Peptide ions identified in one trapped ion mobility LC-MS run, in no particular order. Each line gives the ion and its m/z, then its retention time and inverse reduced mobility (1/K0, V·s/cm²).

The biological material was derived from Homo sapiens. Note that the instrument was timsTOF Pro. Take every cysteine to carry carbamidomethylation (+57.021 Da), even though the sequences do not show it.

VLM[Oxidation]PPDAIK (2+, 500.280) RT 34.0 min; 1/K0 = 0.847
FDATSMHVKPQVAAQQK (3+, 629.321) RT 35.4 min; 1/K0 = 0.886
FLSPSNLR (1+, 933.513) RT 35.1 min; 1/K0 = 1.107
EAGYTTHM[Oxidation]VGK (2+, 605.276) RT 14.6 min; 1/K0 = 0.902
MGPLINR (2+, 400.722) RT 32.5 min; 1/K0 = 0.770
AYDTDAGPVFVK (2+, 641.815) RT 47.0 min; 1/K0 = 0.941
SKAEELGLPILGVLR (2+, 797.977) RT 83.5 min; 1/K0 = 1.059
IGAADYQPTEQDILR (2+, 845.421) RT 56.8 min; 1/K0 = 1.053
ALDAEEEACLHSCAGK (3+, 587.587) RT 34.2 min; 1/K0 = 0.857
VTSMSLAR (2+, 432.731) RT 27.6 min; 1/K0 = 0.797
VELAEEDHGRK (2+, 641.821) RT 34.5 min; 1/K0 = 0.912
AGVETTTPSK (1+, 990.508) RT 16.1 min; 1/K0 = 1.310
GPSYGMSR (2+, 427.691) RT 19.1 min; 1/K0 = 0.782
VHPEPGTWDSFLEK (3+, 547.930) RT 58.4 min; 1/K0 = 0.777
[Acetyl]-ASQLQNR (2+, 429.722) RT 26.2 min; 1/K0 = 0.781